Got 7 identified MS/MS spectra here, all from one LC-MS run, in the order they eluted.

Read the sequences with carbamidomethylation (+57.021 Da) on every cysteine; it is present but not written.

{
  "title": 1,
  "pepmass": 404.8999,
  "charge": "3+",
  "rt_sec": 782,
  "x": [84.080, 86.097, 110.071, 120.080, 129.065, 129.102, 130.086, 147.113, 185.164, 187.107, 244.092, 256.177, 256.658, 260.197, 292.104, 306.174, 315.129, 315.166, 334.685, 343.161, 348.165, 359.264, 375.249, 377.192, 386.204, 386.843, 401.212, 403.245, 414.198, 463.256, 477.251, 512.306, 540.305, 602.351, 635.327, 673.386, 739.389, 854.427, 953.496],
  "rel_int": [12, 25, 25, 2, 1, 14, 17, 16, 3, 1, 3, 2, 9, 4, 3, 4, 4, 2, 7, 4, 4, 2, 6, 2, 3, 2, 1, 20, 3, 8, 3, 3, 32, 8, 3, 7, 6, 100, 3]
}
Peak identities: {"84.080": "imm. K-NH3", "86.097": "imm. L/I", "110.071": "imm. H", "120.080": "b2-NH3(2+)", "129.065": "internal-AG", "129.102": "y1-H2O", "130.086": "y1-NH3", "147.113": "y1", "244.092": "internal-GAD", "256.177": "b2", "260.197": "y2", "306.174": "b5(2+)", "315.129": "internal-AGAD", "334.685": "b6(2+)", "343.161": "internal-GADV", "359.264": "y3", "375.249": "a3", "403.245": "b3", "477.251": "b9(2+)", "512.306": "a4", "540.305": "b4", "602.351": "y6", "673.386": "y7", "854.427": "b8", "953.496": "b9"}
Possible identities:
* RVFHAGADVIK	almost certain
Elemental formula: C55H89N17O14; Error: +0.3 ppm

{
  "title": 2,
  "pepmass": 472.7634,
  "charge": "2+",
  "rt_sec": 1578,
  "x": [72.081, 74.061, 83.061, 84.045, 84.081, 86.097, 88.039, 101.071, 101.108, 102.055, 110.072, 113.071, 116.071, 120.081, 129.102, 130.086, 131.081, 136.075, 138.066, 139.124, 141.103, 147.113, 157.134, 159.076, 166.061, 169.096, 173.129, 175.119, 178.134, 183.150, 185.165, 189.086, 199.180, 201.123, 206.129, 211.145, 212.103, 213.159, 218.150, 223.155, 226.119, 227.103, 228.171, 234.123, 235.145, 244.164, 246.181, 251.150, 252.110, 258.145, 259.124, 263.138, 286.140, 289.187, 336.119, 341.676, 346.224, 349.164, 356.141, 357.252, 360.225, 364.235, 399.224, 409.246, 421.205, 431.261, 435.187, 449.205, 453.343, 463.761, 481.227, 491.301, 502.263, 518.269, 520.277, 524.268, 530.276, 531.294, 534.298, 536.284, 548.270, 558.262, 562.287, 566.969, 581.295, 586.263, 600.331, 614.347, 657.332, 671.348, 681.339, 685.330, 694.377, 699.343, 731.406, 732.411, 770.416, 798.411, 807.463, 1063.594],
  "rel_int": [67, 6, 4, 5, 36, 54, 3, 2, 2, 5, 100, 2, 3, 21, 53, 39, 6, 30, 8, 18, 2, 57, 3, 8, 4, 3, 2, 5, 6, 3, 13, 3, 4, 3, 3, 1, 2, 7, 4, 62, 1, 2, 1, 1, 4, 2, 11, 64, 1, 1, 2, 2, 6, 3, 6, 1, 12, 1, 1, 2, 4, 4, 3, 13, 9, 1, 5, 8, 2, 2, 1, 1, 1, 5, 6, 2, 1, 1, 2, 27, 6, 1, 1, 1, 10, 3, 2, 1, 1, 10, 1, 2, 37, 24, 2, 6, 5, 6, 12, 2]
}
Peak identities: {"72.081": "imm. V", "84.081": "imm. K-NH3", "86.097": "imm. L/I", "88.039": "imm. D", "101.108": "imm. K", "110.072": "imm. H", "129.102": "y1-H2O", "130.086": "y1-NH3", "136.075": "imm. Y", "147.113": "y1", "223.155": "a2", "228.171": "y2-H2O", "235.145": "internal-YV-CO", "246.181": "y2", "251.150": "b2", "263.138": "internal-YV", "286.140": "internal-LGD", "336.119": "internal-GDY", "346.224": "b3-H2O", "364.235": "b3", "399.224": "internal-LLGD", "409.246": "y3", "435.187": "internal-GDYV", "449.205": "internal-LGDY", "463.761": "precursor-H2O(2+)", "518.269": "b5-H2O", "524.268": "y4", "536.284": "b5", "581.295": "y5", "671.348": "a6", "681.339": "b6-H2O", "694.377": "y6", "699.343": "b6", "770.416": "a7", "798.411": "b7", "807.463": "y7"}
Possible identities:
* HLLGDYVK	almost certain
Elemental formula: C44H69N11O12; Error: -0.5 ppm

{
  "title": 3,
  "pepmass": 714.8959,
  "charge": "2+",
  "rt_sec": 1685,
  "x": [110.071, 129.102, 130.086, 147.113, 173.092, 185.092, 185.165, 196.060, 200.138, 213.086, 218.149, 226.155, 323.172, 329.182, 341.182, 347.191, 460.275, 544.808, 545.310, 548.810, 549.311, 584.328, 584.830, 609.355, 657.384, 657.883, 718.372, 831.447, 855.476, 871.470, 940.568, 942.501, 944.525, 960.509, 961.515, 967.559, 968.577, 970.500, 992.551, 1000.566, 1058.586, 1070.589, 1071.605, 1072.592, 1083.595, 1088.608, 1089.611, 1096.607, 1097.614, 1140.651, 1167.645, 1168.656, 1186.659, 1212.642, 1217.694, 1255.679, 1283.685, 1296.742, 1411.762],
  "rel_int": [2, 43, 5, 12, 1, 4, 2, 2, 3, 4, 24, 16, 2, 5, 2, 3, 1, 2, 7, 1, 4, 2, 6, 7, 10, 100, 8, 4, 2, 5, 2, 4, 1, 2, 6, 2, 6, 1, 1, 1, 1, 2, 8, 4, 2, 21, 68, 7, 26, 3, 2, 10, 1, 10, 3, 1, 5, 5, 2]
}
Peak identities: {"129.102": "y1-H2O", "130.086": "y1-NH3", "147.113": "y1", "185.092": "a2", "200.138": "y2-H2O", "213.086": "b2", "218.149": "y2", "323.172": "b3-H2O", "329.182": "y3-H2O", "341.182": "b3", "347.191": "y3", "460.275": "y4", "544.808": "y9(2+)", "657.384": "y11(2+)", "718.372": "y6-H2O", "1070.589": "y9-H2O", "1088.608": "y9"}
Possible identities:
* DPKPVREFLEAK	almost certain
Elemental formula: C65H105N17O19; Error: -0.0 ppm

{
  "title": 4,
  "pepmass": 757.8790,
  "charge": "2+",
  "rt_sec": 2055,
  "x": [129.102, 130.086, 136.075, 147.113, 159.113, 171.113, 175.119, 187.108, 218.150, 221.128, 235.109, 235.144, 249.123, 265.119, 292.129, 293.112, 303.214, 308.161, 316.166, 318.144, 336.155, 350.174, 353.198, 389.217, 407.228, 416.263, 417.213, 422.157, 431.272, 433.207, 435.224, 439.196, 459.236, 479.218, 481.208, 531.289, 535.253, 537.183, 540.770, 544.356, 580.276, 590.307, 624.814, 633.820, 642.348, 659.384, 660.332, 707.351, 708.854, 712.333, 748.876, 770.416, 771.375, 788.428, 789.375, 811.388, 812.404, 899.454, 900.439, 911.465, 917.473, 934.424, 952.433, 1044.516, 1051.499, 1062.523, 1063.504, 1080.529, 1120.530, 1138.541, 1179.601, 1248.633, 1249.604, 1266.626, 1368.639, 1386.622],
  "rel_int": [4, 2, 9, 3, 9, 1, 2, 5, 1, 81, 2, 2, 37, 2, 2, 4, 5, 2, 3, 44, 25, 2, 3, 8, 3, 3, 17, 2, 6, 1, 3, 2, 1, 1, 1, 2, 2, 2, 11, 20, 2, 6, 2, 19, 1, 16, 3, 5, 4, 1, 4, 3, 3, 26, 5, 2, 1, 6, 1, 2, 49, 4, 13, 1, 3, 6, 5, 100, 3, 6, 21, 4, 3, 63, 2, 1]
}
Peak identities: {"129.102": "y1-H2O", "130.086": "y1-NH3", "136.075": "imm. Y", "147.113": "y1", "159.113": "internal-SV-CO", "187.108": "internal-SV", "221.128": "a2", "235.109": "internal-FS", "249.123": "b2", "265.119": "internal-YE-CO", "293.112": "internal-YE", "303.214": "y2", "308.161": "a3", "318.144": "b3-H2O", "336.155": "b3", "350.174": "internal-SVY", "407.228": "a4", "417.213": "b4-H2O", "422.157": "internal-YEE", "431.272": "y3", "435.224": "b4", "459.236": "y7(2+)", "537.183": "internal-YEED", "540.770": "y8(2+)", "544.356": "y4", "580.276": "b5-H2O", "590.307": "y9(2+)", "624.814": "y10-H2O(2+)", "633.820": "y10(2+)", "659.384": "y5", "707.351": "y11(2+)", "748.876": "precursor-H2O(2+)", "770.416": "y6-H2O", "788.428": "y6", "899.454": "y7-H2O", "900.439": "y7-NH3", "917.473": "y7", "1062.523": "y8-H2O", "1063.504": "y8-NH3", "1080.529": "y8", "1179.601": "y9", "1248.633": "y10-H2O", "1249.604": "y10-NH3", "1266.626": "y10", "1368.639": "b11"}
Possible identities:
* TFSVYEEDLQRK	almost certain
Elemental formula: C67H103N17O23; Error: +1.4 ppm

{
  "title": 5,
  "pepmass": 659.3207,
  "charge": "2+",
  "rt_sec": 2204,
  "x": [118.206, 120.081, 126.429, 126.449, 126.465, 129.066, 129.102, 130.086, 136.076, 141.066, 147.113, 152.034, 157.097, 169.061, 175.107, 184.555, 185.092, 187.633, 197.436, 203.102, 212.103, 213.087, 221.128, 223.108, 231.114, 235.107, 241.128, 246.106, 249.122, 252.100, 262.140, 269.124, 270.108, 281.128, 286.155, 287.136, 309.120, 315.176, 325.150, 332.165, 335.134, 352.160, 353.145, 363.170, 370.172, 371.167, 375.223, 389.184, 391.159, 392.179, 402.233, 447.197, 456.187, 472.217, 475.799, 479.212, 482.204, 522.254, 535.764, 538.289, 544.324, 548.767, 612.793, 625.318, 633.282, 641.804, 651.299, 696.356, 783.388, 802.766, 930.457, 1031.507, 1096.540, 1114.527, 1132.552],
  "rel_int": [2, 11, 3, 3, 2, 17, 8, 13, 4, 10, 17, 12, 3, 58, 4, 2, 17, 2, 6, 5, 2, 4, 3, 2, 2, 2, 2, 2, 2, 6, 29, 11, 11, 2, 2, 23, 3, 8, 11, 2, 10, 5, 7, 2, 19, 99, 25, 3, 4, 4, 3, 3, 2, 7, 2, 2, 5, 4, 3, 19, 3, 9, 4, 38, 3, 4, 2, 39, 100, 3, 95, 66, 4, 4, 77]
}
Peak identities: {"120.081": "imm. F", "129.102": "y1-H2O", "130.086": "y1-NH3", "136.076": "imm. Y", "147.113": "y1", "169.061": "b2-NH3", "175.107": "internal-TT-CO", "185.092": "internal-TT-H2O", "203.102": "internal-TT", "221.128": "internal-TF-CO", "231.114": "internal-TF-H2O", "235.107": "internal-FS", "249.122": "internal-TF", "262.140": "y2", "269.124": "b3-H2O", "270.108": "b3-NH3", "287.136": "b3", "370.172": "b4-H2O", "375.223": "y3", "392.179": "internal-YLD", "479.212": "internal-SYLD", "538.289": "y4", "625.318": "y5", "696.356": "y6", "783.388": "y7", "930.457": "y8", "1031.507": "y9", "1132.552": "y10"}
Possible identities:
* GQTTFSASYLDK	almost certain
Elemental formula: C58H88N14O21; Error: +1.5 ppm

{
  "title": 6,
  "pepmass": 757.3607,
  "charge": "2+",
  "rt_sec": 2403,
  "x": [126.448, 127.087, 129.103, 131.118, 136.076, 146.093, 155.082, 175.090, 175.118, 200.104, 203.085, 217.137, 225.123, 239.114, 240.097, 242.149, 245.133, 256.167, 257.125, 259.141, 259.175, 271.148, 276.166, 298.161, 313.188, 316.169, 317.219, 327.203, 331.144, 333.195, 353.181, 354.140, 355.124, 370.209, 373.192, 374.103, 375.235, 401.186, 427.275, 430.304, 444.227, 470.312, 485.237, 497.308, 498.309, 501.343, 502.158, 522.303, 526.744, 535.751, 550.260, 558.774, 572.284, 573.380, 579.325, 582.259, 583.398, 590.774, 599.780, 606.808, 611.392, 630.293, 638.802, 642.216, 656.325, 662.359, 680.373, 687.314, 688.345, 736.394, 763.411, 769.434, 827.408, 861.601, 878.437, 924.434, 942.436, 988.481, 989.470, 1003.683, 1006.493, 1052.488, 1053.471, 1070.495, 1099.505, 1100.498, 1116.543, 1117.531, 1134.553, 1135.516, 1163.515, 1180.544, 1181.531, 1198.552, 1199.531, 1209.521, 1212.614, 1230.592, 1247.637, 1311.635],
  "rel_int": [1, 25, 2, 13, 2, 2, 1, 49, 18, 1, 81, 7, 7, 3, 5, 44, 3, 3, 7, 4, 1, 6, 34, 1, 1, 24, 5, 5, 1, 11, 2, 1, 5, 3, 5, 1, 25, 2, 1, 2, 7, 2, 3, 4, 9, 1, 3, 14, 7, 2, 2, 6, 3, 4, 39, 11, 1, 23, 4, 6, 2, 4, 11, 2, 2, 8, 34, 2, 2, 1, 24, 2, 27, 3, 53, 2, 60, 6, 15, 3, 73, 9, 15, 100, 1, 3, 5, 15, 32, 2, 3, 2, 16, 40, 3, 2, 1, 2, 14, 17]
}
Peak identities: {"175.090": "a2", "175.118": "y1", "203.085": "b2", "217.137": "internal-ML-CO", "242.149": "internal-LQ", "245.133": "internal-ML", "257.125": "internal-QQ", "259.141": "y2-NH3", "276.166": "y2", "298.161": "b3-H2O", "316.169": "b3", "370.209": "internal-LQQ", "373.192": "internal-MLQ", "375.235": "y3", "444.227": "b4", "485.237": "internal-LQQD", "522.303": "y4", "526.744": "y9-H2O(2+)", "535.751": "y9(2+)", "572.284": "b5", "579.325": "y5", "590.774": "y10-H2O(2+)", "599.780": "y10(2+)", "656.325": "y11(2+)", "662.359": "y6-H2O", "680.373": "y6", "687.314": "b6", "763.411": "y7-CH4SO", "827.408": "y7", "878.437": "y8-CH4SO", "942.436": "y8", "1006.493": "y9-CH4SO", "1052.488": "y9-H2O", "1053.471": "y9-NH3", "1070.495": "y9", "1134.553": "y10-CH4SO", "1180.544": "y10-H2O", "1181.531": "y10-NH3", "1198.552": "y10", "1247.637": "y11-CH4SO", "1311.635": "y11"}
Possible identities:
* AMLQQDM[Oxidation]TGFVTR	almost certain
Elemental formula: C63H104N18O21S2; Error: +0.2 ppm

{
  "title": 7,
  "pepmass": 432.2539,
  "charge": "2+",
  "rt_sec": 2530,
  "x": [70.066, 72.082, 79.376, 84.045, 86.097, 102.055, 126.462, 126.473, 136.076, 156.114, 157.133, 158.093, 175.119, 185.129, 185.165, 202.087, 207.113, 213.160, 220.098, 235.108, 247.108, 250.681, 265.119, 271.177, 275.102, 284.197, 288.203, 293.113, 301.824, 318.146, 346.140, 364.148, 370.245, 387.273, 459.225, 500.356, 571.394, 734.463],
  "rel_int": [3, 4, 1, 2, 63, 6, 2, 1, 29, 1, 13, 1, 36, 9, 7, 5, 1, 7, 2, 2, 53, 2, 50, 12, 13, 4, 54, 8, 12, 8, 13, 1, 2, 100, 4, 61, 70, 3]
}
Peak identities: {"72.082": "imm. V", "84.045": "imm. E-H2O", "86.097": "imm. L/I", "102.055": "a1", "136.076": "imm. Y", "157.133": "internal-AL-CO", "158.093": "y1-NH3", "175.119": "y1", "185.129": "internal-AL", "185.165": "internal-LV-CO", "207.113": "internal-YA-CO", "213.160": "internal-LV", "235.108": "internal-YA", "250.681": "y4(2+)", "265.119": "a2", "271.177": "y2-NH3", "275.102": "b2-H2O", "284.197": "internal-ALV", "288.203": "y2", "293.113": "b2", "346.140": "b3-H2O", "364.148": "b3", "370.245": "y3-NH3", "387.273": "y3", "459.225": "b4-H2O", "500.356": "y4", "571.394": "y5", "734.463": "y6"}
Possible identities:
* EYALVLR	almost certain
Elemental formula: C40H66N10O11; Error: +2.3 ppm

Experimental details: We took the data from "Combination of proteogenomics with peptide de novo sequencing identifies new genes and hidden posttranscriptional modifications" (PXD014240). Sample species: Sordaria macrospora. Peptides were produced with trypsin as the protease.